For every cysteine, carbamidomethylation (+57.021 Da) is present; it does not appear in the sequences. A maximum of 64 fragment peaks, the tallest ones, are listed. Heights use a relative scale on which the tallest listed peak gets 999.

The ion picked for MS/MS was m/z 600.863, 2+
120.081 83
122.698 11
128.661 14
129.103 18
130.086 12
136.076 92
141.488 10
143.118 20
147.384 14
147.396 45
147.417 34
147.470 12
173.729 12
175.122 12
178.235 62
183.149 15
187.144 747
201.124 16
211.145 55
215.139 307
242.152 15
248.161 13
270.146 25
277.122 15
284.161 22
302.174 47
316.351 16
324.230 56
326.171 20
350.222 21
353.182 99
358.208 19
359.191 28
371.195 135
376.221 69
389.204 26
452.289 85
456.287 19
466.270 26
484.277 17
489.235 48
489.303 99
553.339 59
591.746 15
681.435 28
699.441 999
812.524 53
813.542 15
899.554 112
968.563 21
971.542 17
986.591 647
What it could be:
#1 TLSSIPLLQTK (0.99)
Mods: none
Molecular formula: C54H97N13O17
Monoisotopic mass: 1199.7125 Da
Share of listed intensity explained: 83%
Bond coverage: 7 of 10
Residues the ladder does not order: T1-L2, P6-L7, T10-K11
Annotated peaks: y6 at 699.441 | a2 at 187.144 | y9 at 986.591 | b2 at 215.139 | b4-H2O at 371.195 | y8 at 899.554 | y4 at 489.303 | int PLLQ at 452.289 | y3 at 376.221 | int PLLQT at 553.339 | int IPL at 324.230 | int IP at 211.145 | y7 at 812.524 | b3 at 302.174 | y6-H2O at 681.435 | y3-NH3 at 359.191 | b4 at 389.204 | b3-H2O at 284.161 | y6²⁺ at 350.222 | y3-H2O at 358.208 | y1-H2O at 129.103 | b5-H2O at 484.277 | int LS at 201.124 | int LQ at 242.152 | int IP-CO at 183.149 | y2 at 248.161 | y1-NH3 at 130.086

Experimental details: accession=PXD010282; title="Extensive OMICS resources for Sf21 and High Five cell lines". Species listed for the study: Spodoptera frugiperda and Trichoplusia ni. The sample: strain: High Five; material: cells; extract: tryptic peptides, high pH reversed-phase prefractionated; method: MaxQuant Andromeda peak list, HCD FTMS. Proteins were cut into peptides with trypsin. Where isotope peaks gave a fragment's charge, it was converted to its singly charged m/z.